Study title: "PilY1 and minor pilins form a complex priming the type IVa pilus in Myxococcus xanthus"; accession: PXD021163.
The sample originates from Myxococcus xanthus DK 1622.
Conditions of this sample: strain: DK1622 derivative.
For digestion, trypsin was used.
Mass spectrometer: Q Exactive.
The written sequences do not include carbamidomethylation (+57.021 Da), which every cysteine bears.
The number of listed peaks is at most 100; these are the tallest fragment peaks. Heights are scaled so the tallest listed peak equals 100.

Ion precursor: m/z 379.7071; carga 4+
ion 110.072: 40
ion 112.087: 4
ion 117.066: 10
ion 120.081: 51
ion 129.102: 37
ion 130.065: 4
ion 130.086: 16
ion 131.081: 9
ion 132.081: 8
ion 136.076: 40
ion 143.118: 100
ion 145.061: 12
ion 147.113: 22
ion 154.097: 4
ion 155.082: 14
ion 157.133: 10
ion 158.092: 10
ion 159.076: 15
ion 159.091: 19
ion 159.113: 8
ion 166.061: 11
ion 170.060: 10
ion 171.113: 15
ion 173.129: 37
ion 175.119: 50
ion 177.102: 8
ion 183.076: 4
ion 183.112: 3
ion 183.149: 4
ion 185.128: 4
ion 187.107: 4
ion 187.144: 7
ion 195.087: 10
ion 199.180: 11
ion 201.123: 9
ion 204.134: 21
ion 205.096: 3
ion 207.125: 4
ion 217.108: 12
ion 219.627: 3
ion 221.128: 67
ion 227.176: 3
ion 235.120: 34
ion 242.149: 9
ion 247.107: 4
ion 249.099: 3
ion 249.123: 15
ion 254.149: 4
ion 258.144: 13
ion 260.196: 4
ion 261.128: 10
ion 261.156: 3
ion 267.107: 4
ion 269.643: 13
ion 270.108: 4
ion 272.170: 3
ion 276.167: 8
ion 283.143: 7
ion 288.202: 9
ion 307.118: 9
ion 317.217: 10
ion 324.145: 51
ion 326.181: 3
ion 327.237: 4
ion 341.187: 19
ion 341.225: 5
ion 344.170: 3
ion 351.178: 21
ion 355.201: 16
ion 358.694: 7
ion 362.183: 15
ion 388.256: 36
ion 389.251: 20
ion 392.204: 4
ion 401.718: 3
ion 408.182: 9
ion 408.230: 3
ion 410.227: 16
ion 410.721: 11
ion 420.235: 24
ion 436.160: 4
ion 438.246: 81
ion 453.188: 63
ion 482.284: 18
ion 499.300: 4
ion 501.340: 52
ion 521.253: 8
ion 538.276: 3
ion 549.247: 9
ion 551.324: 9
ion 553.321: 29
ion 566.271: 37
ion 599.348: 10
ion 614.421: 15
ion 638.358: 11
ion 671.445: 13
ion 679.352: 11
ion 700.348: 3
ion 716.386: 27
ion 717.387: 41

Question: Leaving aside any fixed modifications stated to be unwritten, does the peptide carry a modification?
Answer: Modifications to report: none.

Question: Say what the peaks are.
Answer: 110.072 is immonium H, 129.102 is y1-18, 130.086 is y1-17, 147.113 is y1, 159.091 is immonium W, 187.107 is y2-17, 204.134 is y2, 219.627 is y4^2, 276.167 is y5^2, 324.145 is b2, 341.187 is y3, 355.201 is y7^2, 410.227 is y8-18^2, 410.721 is y8-17^2, 420.235 is y4-18, 438.246 is y4, 453.188 is b3, 538.276 is a4, 551.324 is y5, 566.271 is b4, 638.358 is y6, 679.352 is b5

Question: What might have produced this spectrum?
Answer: WHELLQASLPHGK [0.99]

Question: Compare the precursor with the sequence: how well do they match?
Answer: Theoretical m/z = 379.7071, thus error = -0.1 ppm.

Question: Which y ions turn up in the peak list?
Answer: y1, y2, y3, y4, y5, y6 and y7.

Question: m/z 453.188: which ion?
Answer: mz=453.188; ion=b3; description=the first 3 residues (WHE), charge 1+

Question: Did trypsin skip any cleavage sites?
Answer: None present.